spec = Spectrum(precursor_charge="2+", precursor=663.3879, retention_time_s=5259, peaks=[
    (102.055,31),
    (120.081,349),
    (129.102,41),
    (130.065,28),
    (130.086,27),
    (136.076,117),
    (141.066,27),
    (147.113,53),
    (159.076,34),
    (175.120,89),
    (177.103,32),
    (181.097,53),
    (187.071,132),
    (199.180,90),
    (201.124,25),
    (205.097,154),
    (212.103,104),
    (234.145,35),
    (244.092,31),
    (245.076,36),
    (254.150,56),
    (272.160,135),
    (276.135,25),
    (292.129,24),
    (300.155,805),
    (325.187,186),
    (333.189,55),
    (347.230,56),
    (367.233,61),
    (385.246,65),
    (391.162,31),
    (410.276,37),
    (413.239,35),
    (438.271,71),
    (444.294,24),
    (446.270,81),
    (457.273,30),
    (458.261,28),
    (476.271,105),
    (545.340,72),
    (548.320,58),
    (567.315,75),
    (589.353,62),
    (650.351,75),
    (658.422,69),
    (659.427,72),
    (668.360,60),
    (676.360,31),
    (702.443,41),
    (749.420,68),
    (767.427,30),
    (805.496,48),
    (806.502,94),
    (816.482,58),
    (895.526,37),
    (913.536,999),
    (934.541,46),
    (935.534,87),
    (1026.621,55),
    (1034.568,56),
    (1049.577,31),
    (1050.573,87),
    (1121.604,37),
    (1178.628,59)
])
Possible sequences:
  ADLIPNLIETVK (0.85)
  ADLLPNLIETVK (0.10)
These differ only by I and L, which have the same mass.
Mods: none
Elemental formula: C60H104N14O19
Matched intensity: 58%
Cleavages seen: 9 of 11
Fragment ions for the leading candidate: 102.055 -> immonium E, 129.102 -> y1-H2O, 130.086 -> y1-NH3, 147.113 -> y1, 159.076 -> a2, 187.071 -> b2, 201.124 -> int(TV), 212.103 -> int(PN), 272.160 -> a3, 300.155 -> b3, 325.187 -> int(IPN), 347.230 -> y3, 385.246 -> a4, 413.239 -> b4, 438.271 -> int(LIPN), 457.273 -> y8^2+, 458.261 -> y4-H2O, 476.271 -> y4, 567.315 -> int(PNLIE), 589.353 -> y5, 668.360 -> int(PNLIET), 702.443 -> y6, 816.482 -> y7, 895.526 -> y8-H2O, 913.536 -> y8, 1026.621 -> y9
Further peaks fit a co-eluting peptide: FGADEFLVLSAR [z=2] - 175.120 -> y1, 205.097 -> b2, 276.135 -> b3, 333.189 -> y3, 391.162 -> b4, 446.270 -> y4, 545.340 -> y5, 658.422 -> y6, 805.496 -> y7, 934.541 -> y8

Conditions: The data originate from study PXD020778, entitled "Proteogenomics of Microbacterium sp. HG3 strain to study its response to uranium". The sample comes from Microbacterium sp. Experimental condition: strain: HG3. Protease: trypsin. Measurements were performed with Q Exactive HF as the instrument.